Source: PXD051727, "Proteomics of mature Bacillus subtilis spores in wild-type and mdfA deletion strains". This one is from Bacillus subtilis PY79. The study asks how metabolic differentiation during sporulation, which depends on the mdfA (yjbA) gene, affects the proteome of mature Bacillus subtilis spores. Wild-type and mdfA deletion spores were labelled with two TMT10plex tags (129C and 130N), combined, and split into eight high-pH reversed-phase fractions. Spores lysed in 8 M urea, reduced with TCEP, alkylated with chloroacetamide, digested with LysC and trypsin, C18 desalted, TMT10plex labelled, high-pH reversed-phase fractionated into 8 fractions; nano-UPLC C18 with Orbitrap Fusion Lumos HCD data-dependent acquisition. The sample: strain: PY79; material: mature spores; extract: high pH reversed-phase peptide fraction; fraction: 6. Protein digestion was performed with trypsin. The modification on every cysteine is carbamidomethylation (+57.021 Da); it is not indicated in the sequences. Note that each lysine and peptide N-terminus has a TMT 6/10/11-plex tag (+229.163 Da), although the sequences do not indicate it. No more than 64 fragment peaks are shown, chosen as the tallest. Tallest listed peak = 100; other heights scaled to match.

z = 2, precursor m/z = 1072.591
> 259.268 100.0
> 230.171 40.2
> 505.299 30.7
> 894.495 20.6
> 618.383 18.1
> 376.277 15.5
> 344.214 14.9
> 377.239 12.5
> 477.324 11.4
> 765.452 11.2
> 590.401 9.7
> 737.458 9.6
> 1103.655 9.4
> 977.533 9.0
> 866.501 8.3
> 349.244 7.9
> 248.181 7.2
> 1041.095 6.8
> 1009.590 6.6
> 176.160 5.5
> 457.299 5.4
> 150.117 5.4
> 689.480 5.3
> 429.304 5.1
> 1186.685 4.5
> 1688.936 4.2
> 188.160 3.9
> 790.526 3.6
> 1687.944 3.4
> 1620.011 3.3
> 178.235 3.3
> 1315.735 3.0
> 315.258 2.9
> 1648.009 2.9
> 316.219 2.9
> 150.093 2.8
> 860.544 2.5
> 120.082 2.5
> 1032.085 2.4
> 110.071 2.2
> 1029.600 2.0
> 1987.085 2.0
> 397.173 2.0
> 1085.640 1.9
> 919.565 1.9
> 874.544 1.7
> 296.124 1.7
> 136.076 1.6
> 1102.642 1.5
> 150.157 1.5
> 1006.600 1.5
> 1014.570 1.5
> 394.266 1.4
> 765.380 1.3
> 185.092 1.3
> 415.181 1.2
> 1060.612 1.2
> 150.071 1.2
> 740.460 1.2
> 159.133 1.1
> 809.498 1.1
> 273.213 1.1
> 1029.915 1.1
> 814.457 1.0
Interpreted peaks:
y1 376.277
y2 477.324
y4 689.480
y5 790.526
y6 919.565
y7 1006.600
y8 1103.655
b1 377.239
b2 505.299
b3 618.383
b4 765.452
b5 894.495
y8-H2O 1085.640
y9-CH4SO 1186.685
y10-CH4SO 1315.735
b6-CH4SO 977.533
a1 349.244
a4 737.458
a5 866.501
int. PSET 415.181
immonium F 120.082
intact tag 230.171
Best hit: FQLFEM(ox)PSETVLTK
Confidence in the match: confident, 99%
Chemical formula: C93[13C]8H160N18[15N]2O28S | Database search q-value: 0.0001 | From protein: Acetate kinase (ackA, P37877) | Residues whose order the peaks leave open: V11-L12